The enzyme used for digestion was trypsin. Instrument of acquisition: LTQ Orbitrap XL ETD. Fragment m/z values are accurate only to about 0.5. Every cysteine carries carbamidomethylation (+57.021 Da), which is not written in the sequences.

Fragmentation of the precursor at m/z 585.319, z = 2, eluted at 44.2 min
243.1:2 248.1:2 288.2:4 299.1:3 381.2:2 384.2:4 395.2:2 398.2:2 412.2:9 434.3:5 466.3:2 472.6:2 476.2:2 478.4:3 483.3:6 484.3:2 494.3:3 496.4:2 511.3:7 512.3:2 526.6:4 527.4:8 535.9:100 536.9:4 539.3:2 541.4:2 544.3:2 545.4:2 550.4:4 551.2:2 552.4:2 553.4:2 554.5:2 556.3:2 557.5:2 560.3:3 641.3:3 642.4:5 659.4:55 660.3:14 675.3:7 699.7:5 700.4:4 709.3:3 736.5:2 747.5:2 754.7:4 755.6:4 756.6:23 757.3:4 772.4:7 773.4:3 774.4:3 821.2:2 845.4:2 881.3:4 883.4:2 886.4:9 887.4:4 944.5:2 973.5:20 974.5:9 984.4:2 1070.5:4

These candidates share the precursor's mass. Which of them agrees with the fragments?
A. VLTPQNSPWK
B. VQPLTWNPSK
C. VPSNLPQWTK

Option C. How many b and y ions match? 3 for A, 4 for B and 11 for C.

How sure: 99%
Fragment matches: y9++ 535.9; y5 659.4; y8 973.5; y5 iso1 660.3; y7 886.4; y8 iso1 974.5; b5 511.3; y6 772.4; a5 483.3; y3 434.3; y7 iso1 887.4; y9 1070.5; y5-H2O 641.3; b5-NH3 494.3; y6 iso1 773.4; y2 248.1; b4 398.2; b5 iso1 512.3; b4-NH3 381.2; y4-H2O 544.3; b7 736.5